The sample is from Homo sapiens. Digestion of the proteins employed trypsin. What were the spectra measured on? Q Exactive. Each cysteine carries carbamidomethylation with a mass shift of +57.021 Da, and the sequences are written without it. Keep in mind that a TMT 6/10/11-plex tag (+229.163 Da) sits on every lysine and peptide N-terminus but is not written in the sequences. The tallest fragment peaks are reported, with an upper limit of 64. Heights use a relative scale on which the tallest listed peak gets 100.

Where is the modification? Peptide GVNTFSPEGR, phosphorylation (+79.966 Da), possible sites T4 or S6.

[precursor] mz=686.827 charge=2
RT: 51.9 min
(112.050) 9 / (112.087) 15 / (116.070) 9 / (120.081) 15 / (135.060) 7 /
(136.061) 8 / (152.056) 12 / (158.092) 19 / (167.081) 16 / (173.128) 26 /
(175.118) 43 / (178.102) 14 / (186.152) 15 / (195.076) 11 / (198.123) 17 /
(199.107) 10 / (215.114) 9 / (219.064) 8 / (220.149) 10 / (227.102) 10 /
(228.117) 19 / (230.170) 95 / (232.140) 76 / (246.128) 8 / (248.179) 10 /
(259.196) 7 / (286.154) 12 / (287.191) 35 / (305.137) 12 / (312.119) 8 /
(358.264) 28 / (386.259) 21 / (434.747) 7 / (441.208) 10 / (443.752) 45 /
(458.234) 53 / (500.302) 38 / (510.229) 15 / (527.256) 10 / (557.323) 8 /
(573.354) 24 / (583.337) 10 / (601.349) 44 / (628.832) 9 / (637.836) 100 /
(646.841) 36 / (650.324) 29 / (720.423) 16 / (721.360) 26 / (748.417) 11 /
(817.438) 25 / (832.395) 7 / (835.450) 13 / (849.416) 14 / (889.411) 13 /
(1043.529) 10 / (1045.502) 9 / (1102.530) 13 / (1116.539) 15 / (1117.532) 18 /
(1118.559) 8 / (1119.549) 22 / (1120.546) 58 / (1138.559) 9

Evidence: b4+ at 601.349 and b5+ at 748.417. Fits S6. Does not fit T4. The site is S6, and the peptide is written GVNTFS[Phospho]PEGR.

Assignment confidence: 99%
Fragment matches: parent-H3PO4++ = 637.836 | intact tag = 230.170 | y2+ = 232.140 | y4+ = 458.234 | b4+ = 601.349 | y1+ = 175.118 | b3+ = 500.302 | b1+ = 287.191 | a2+ = 358.264 | b6-H3PO4+ = 817.438 | a4+ = 573.354 | b2+ = 386.259 | y1-NH3+ = 158.092 | a5+ = 720.423 | immonium R-NH3 = 112.087 | immonium F = 120.081 | y8-H3PO4+ = 889.411 | b5+ = 748.417 | internal-PE = 227.102 | y5-H3PO4+ = 527.256 | b8-H3PO4+ = 1043.529 | y4-NH3+ = 441.208 | b4-H2O+ = 583.337 | internal-PE-CO = 199.107 | y2-NH3+ = 215.114 | a1+ = 259.196